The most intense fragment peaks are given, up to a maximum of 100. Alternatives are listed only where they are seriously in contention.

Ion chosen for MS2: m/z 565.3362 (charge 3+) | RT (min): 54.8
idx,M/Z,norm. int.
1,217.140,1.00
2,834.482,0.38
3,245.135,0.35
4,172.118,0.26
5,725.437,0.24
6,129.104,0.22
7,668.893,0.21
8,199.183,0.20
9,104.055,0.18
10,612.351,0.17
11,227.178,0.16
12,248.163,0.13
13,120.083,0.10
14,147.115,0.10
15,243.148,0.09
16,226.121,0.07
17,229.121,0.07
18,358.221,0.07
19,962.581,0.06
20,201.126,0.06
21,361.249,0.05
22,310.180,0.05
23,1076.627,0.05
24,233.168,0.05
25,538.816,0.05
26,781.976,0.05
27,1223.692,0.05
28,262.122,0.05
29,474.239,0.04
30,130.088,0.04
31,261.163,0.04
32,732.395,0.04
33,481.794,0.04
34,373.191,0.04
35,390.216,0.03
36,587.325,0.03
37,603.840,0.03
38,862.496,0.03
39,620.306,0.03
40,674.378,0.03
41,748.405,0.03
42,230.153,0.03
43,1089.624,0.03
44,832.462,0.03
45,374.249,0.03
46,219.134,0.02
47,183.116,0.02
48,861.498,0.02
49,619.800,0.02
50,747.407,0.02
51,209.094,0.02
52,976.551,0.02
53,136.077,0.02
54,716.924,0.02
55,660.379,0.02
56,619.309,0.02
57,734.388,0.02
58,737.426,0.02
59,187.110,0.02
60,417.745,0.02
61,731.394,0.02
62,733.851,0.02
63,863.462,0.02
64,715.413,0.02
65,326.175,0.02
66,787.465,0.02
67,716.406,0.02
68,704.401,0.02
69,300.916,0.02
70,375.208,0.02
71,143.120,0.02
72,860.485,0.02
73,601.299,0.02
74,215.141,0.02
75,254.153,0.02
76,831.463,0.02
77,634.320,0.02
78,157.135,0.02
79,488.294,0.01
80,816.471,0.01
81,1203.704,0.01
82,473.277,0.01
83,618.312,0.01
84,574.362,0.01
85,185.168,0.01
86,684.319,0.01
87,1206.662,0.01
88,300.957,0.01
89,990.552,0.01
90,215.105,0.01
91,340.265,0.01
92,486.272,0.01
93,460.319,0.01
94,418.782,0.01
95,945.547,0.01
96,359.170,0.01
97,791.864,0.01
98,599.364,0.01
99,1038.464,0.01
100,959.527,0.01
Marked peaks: {"imm M": 104.055, "imm F": 120.083, "y1-H2O": 129.104, "y1-NH3": 130.088, "imm Y": 136.077, "y1": 147.115, "int. II-CO": 199.183, "int. LT": 215.141, "a2": 217.140, "int. II": 227.178, "y2-H2O": 230.153, "int. LF-CO": 233.168, "int. NK": 243.148, "b2": 245.135, "y2": 248.163, "int. LF": 261.163, "int. FN": 262.122, "int. IIL": 340.265, "b3": 358.221, "y3": 361.249, "int. ILF": 374.249, "int. LFN": 375.208, "int. FNK": 390.216, "y7^2+": 417.745, "y4": 460.319, "y8-NH3^2+": 473.277, "int. PYNV": 474.239, "y8^2+": 481.794, "int. ILFN": 488.294, "y9^2+": 538.816, "y5": 574.362, "int. PYNVL": 587.325, "y10-NH3^2+": 603.840, "y10^2+": 612.351, "y11-NH3^2+": 660.379, "y11^2+": 668.893, "b12-NH3^2+": 715.413, "y12-NH3^2+": 716.924, "y12^2+": 725.437, "y6": 737.426, "y13^2+": 781.976, "y7-H2O": 816.471, "y7": 834.482, "y8-NH3": 945.547, "y8": 962.581, "y9": 1076.627, "y10-NH3": 1206.662, "y10": 1223.692}
Ranked matches:
  MIILFNKPYNVLTK (secure, 99%)
Modified residues: none
Elemental formula: C81H132N18O19S
Theoretical neutral mass: 1692.9637 Da
Error: +13.6 ppm
Share of listed intensity explained: 76%
Cleavages seen: 13 of 13
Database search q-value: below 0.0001
Measured neutral mass: 1692.987 Da

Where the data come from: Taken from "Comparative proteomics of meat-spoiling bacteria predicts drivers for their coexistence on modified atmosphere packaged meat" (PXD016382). Sample details: material: bacterial cells; medium: meat simulation medium; time: exponential growth phase. enzyme=trypsin. Fragment spectra were generated by HCD and measured on Q Exactive HF-X.